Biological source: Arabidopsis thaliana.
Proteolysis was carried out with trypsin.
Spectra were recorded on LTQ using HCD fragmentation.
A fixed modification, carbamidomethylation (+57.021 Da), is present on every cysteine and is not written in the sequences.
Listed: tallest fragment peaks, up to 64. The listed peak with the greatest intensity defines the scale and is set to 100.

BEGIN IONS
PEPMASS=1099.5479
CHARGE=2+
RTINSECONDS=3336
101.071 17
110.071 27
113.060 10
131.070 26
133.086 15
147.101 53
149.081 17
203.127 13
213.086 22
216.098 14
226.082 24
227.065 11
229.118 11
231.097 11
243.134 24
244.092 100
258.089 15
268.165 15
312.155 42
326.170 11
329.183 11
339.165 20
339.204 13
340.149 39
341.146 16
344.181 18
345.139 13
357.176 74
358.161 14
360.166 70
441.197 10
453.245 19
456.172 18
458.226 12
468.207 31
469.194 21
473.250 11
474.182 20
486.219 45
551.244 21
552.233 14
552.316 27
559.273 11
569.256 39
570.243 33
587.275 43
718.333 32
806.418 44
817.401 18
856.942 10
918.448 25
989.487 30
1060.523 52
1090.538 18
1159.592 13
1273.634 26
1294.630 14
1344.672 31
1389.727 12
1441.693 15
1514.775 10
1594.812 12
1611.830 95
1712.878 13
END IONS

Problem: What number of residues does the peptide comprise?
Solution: Length: 21 residues.

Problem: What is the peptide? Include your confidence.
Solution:
  QDIETPGLANVAATVMNLHGF (almost certain)

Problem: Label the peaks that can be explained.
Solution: 101.071 a1+, 110.071 imm. H, 213.086 int ET-H2O, 216.098 a2+, 226.082 b2-H2O+, 227.065 b2-NH3+, 229.118 int DI, 231.097 int ET, 243.134 int IE, 244.092 b2+, 268.165 int PGL, 326.170 int IET-H2O, 329.183 a3+, 339.165 b3-H2O+, 339.204 int PGLA, 340.149 b3-NH3+, 344.181 int IET, 357.176 b3+, 358.161 int DIE, 360.166 y3+, 453.245 int PGLAN, 458.226 a4+, 468.207 b4-H2O+, 469.194 b4-NH3+, 473.250 y4+, 486.219 b4+, 552.316 int PGLANV, 569.256 b5-H2O+, 570.243 b5-NH3+, 718.333 y6+, 806.418 y16++, 817.401 y7+, 856.942 y17++, 918.448 y8+, 989.487 y9+, 1060.523 y10+, 1090.538 precursor-H2O++, 1159.592 y11+, 1273.634 y12+, 1344.672 y13+, 1514.775 y15+, 1594.812 y16-NH3+, 1712.878 y17+